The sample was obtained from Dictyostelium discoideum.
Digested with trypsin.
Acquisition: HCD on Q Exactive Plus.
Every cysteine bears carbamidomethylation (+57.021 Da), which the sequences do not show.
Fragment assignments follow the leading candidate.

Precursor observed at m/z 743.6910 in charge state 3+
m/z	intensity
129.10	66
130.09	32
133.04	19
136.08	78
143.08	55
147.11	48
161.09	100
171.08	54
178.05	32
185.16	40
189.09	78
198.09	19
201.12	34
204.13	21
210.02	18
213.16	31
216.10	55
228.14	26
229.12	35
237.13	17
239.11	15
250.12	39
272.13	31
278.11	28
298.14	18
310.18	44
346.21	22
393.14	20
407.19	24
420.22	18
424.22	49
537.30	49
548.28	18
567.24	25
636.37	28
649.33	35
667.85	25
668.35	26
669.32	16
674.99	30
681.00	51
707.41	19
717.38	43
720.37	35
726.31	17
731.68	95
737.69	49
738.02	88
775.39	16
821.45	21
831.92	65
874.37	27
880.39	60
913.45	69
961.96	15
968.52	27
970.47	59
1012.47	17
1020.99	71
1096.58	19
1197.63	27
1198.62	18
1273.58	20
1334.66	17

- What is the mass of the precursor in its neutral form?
  The m/z less the proton mass (1.00728), all multiplied by 3, is 2228.051 Da.

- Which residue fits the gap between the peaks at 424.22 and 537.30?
  With a residue mass of 113.08, leucine or isoleucine (L/I) matches the gap of 113.08.

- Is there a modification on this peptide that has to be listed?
  Modifications to report: none.

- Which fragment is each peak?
  y1: 147.11
y2: 310.18
y3: 424.22
y4: 537.30
y5: 636.37
y6: 707.41
y7: 821.45
y8: 968.52
y9: 1096.58
y10: 1197.63
y11++: 667.85
y12++: 717.38
y14++: 831.92
y15++: 913.45
y16++: 970.47
y17++: 1020.99
y17+++: 681.00
b2: 189.09
b5: 567.24
y1-H2O: 129.10
y1-NH3: 130.09
y3-NH3: 407.19
y16-NH3++: 961.96
y17-NH3++: 1012.47
b2-H2O: 171.08
b3-H2O: 272.13
a2: 161.09
parent-H2O+++: 737.69
parent-NH3+++: 738.02
internal VL-CO: 185.16
internal TN-H2O: 198.09
internal VL: 213.16
internal TN: 216.10
internal LN: 228.14
internal VH: 237.13
internal HT: 239.11
internal NY-CO: 250.12
internal NY: 278.11
internal YND: 393.14
immonium Y: 136.08
y11++ isotope: 668.35

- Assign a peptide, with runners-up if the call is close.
    TSTNYNDVHTQFNAVLNYK [secure]